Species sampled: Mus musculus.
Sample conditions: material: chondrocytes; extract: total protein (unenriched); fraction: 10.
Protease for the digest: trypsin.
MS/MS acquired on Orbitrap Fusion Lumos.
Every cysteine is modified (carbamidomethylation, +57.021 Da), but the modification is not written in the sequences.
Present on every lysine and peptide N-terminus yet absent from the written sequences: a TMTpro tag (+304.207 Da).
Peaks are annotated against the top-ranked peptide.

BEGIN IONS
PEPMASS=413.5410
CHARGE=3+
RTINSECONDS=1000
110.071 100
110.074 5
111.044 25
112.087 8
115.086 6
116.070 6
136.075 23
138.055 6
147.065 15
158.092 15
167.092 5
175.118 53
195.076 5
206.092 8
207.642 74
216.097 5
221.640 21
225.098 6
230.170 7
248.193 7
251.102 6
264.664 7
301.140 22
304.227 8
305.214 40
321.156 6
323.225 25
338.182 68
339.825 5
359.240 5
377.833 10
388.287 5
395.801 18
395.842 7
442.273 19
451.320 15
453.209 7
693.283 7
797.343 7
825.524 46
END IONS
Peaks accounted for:
175.12: y1
338.18: y2
453.21: y3
797.34: y6
442.27: b1
221.64: b1(2+)
158.09: y1-NH3
321.16: y2-NH3
693.28: y5-NH3
216.10: internal SQ
110.07: imm H
112.09: imm R-NH3
136.08: imm Y
305.21: cleaved tag
Best match: HSQEDYR (99%)
Mass error: -0.0 ppm; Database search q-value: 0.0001; Measured neutral mass: 1237.601 Da; Order not fixed by the main ion series: S2-E4